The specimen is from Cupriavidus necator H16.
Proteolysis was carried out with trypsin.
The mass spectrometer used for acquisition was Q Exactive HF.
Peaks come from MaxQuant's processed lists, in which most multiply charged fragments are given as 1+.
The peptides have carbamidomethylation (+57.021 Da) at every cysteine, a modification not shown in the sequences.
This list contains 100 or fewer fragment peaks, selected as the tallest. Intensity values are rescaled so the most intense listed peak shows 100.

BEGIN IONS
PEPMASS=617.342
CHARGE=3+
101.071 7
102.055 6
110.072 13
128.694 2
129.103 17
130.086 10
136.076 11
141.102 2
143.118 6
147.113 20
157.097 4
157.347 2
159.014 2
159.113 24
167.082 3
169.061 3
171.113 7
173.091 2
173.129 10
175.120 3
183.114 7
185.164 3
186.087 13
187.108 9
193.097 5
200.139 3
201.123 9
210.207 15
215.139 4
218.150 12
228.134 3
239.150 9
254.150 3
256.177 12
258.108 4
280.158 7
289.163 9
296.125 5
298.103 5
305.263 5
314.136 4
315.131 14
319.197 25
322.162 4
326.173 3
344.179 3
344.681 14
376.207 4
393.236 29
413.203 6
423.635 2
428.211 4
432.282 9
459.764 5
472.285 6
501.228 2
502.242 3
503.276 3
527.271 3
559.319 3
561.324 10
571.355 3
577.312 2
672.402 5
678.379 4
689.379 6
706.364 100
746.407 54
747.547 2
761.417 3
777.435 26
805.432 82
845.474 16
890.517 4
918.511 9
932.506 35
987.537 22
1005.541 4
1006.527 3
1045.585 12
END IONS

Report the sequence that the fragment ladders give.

Precursor neutral mass is 1849.004 Da (m/z 617.342, charge state 3+).

Beginning at water plus a proton (19.018), read the y ions from the C-terminus:
y1 147.113: +128.095 = K
y2 218.150: +71.037 = A
y3 319.197: +101.047 = T
y4 432.282: +113.085 = L/I
y5 561.324: +129.042 = E
y6 689.379: +128.055 = Q
y7 746.407: +57.028 = G
y8 845.474: +99.067 = V
y9 932.506: +87.032 = S
y10 1045.585: +113.079 = L/I
Subtract the last y ion from the whole peptide (MH+): 804.43 = an unassigned stretch

For the b series, read from the N-terminus and start from a proton (1.007):
b2 256.177: +255.170 = a gap that could be R + V
b3 393.236: +137.059 = H
b? 706.364: +313.128 = an unassigned stretch
b? 805.432: +99.068 = V
b? 918.511: +113.079 = L/I
b? 1005.541: +87.030 = S

Partial sequence: [255.170]H[313.128]VLSVGQELTAK. L is written for L/I.

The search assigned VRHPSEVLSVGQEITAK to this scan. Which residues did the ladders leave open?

- VR: calculated 255.170, observed 255.170
- PSE: calculated 313.127, observed 313.128
Its calculated mass is 1849.006 Da, and the precursor gives 1849.004.

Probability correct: 0.99
Annotation: immonium Q (101.07); immonium E (102.06); immonium H (110.07); y1-H2O (129.10); y1-NH3 (130.09); y1 (147.11); internal VG (157.10); internal SV-CO (159.11); internal TA (173.09); internal GQ (186.09); internal SV (187.11); y2-H2O (200.14); y2-NH3 (201.12); internal IT (215.14); y2 (218.15); b2-NH3 (239.15); b2 (256.18); internal QE (258.11); b5-H2O²⁺ (280.16); b5²⁺ (289.16); internal PSE-H2O (296.13); internal PSE (314.14); internal GQE (315.13); y3 (319.20); internal EIT-H2O (326.17); internal EIT (344.18); b6-H2O²⁺ (344.68); b3-NH3 (376.21); b3 (393.24); internal PSEV (413.20); internal GQEI (428.21); y4 (432.28); b8²⁺ (459.76); b9²⁺ (503.28); y5 (561.32); y6 (689.38); b6 (706.36); y7 (746.41); a7 (777.44); b7 (805.43); y8 (845.47); a8 (890.52); b8 (918.51); y9 (932.51); b9-H2O (987.54); b9 (1005.54); y10 (1045.59)